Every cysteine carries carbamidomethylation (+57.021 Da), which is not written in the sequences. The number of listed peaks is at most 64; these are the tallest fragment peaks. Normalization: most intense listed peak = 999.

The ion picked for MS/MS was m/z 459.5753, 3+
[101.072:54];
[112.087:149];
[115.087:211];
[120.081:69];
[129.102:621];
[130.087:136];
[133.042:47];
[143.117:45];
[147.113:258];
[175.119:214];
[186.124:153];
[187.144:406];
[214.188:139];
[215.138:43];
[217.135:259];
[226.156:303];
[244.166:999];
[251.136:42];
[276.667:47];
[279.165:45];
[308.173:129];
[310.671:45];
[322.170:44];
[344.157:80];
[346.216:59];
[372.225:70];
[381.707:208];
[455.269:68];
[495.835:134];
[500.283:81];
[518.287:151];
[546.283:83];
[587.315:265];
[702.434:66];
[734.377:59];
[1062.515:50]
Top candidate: RKTCPFSGAGAPK
Confidence in the match: 99%
Modifications: only the fixed ones; Formula: C59H97N19O17S; Precursor error: +0.7 ppm; Intensity explained: 58%; Bond coverage: 8 of 12; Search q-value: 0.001; From protein: Small ribosomal subunit protein bS18 (rpsR, A0A1I7NWH7); Protein positions: 19-31
Peak identities:
[101.072:54] "?";
[112.087:149] "imm R-NH3";
[115.087:211] "?";
[120.081:69] "imm F";
[129.102:621] "y1-H2O";
[130.087:136] "y1-NH3";
[133.042:47] "imm C(cam)";
[143.117:45] "?";
[147.113:258] "y1";
[175.119:214] "?";
[186.124:153] "?";
[187.144:406] "?";
[214.188:139] "?";
[215.138:43] "?";
[217.135:259] "?";
[226.156:303] "y2-H2O";
[244.166:999] "y2";
[251.136:42] "?";
[276.667:47] "?";
[279.165:45] "?";
[308.173:129] "?";
[310.671:45] "?";
[322.170:44] "b5++";
[344.157:80] "?";
[346.216:59] "?";
[372.225:70] "y4";
[381.707:208] "?";
[455.269:68] "?";
[495.835:134] "?";
[500.283:81] "y6";
[518.287:151] "a4";
[546.283:83] "b4";
[587.315:265] "y7";
[702.434:66] "?";
[734.377:59] "y8";
[1062.515:50] "b10"

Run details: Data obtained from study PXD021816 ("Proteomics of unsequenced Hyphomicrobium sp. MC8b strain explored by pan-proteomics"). This sample is of Hyphomicrobium sp. MC8b origin. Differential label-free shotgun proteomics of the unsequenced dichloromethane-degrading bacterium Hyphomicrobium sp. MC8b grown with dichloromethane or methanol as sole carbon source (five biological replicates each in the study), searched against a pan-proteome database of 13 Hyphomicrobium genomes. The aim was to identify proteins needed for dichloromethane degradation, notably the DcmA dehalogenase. Digestion protease: trypsin. Recorded on Q Exactive HF.